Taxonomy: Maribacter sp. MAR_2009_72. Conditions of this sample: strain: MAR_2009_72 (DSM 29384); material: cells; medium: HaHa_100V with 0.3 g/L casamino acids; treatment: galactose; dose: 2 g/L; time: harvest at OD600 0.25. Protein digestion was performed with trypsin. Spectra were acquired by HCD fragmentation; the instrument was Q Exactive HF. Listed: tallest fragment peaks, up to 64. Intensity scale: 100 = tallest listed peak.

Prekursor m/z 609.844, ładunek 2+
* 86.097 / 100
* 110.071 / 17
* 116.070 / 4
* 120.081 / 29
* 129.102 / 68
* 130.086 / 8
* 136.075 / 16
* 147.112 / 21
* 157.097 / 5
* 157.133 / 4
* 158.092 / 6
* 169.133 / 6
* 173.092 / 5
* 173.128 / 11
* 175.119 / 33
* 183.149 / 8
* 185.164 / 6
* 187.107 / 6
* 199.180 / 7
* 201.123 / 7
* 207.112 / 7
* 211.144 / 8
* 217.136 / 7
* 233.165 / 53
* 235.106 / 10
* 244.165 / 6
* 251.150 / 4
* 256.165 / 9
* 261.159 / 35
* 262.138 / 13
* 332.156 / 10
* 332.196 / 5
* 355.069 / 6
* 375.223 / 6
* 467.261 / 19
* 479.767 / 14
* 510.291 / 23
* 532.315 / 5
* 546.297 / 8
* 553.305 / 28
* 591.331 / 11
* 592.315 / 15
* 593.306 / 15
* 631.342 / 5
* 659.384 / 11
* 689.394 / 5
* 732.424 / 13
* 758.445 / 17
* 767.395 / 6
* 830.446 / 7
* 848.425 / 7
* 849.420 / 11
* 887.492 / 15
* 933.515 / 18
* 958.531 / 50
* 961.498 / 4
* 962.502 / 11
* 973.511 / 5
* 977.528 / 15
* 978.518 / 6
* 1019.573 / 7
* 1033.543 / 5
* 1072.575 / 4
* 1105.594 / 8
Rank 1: IFAEVIRQDK
How sure: 99%
Modifications: none
Chemical formula: C55H91N15O16
Theoretical neutral mass: 1217.6768 Da
Explained intensity: 53%
Bond coverage: 8 of 9
Order not fixed by the main ion series: R7-Q8
Annotated peaks:
mz,ion
86.097,L/I immonium
120.081,F immonium
129.102,y1-H2O
130.086,y1-NH3
147.112,y1
233.165,a2
261.159,b2
262.138,y2
332.196,b3
479.767,y8++
546.297,y4
553.305,y9++
659.384,y5
758.445,y6
887.492,y7
958.531,y8
1072.575,b9
1105.594,y9